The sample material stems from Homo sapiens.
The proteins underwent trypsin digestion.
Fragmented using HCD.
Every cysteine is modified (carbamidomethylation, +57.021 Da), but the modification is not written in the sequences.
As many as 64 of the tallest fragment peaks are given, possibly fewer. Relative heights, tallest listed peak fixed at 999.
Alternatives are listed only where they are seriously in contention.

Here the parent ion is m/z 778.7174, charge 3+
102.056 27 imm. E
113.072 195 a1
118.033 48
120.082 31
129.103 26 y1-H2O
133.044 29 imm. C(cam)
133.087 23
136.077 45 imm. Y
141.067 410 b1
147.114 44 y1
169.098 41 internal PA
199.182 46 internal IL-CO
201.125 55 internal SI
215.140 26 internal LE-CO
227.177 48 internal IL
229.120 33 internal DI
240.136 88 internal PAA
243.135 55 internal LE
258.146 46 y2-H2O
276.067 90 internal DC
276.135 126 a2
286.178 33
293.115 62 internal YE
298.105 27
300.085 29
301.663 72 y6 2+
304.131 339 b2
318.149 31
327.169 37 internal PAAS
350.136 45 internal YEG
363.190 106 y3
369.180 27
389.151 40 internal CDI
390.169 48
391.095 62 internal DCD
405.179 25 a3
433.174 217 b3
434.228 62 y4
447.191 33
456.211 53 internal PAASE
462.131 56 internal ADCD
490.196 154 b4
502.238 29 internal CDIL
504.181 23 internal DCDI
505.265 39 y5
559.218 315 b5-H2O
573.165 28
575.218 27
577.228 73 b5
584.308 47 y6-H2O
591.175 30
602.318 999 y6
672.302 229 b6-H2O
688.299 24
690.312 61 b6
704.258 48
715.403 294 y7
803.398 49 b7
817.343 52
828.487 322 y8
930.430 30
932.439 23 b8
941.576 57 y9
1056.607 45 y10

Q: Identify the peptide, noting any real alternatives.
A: (carb)-PYEGSILEADCDILIPAASEK [confident]